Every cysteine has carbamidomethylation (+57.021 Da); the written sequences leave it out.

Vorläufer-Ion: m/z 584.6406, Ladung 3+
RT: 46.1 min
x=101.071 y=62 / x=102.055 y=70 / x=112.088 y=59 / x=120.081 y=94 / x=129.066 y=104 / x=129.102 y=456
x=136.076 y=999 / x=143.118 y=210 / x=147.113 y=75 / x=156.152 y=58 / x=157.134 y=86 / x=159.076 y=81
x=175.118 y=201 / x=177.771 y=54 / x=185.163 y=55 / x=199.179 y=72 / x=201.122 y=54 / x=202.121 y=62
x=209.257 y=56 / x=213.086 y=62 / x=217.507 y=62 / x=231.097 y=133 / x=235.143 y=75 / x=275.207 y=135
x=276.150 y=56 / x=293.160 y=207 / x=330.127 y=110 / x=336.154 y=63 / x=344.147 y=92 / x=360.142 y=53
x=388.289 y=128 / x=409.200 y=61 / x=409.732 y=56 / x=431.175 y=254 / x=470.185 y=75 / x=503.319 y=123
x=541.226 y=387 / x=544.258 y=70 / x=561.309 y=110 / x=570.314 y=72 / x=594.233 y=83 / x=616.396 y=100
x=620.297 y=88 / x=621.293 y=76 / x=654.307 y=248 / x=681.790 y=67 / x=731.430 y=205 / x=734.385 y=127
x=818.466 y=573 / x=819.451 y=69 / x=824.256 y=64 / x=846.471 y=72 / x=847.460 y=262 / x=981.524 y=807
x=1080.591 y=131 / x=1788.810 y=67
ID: AGTEEAIVYSDIDLKK - confident, 99%
Modified residues: none | Monoisotopic mass: 1750.8989 Da | Share of listed intensity explained: 67% | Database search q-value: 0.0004 | Species: Homo sapiens | Observed mass: 1750.900 Da
Assigned peaks: {"a2": 101.071, "immonium E": 102.055, "b2": 129.066, "y1-H2O": 129.102, "immonium Y": 136.076, "y1": 147.113, "int. GT": 159.076, "a3": 202.121, "int. TE-H2O": 213.086, "int. TE": 231.097, "y2": 275.207, "int. EEA": 330.127, "int. DID": 344.147, "int. TEE": 360.142, "y3": 388.289, "y7(2+)": 409.732, "int. TEEA": 431.175, "b5-H2O": 470.185, "y4": 503.319, "b6-H2O": 541.226, "y5": 616.396, "b7-H2O": 654.307, "y6": 731.430, "y7": 818.466, "y8": 981.524, "y9": 1080.591}

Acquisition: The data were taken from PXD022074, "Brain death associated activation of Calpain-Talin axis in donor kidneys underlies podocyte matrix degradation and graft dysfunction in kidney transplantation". Biological source: Homo sapiens. The digestion used trypsin. Note that the instrument was Q Exactive HF.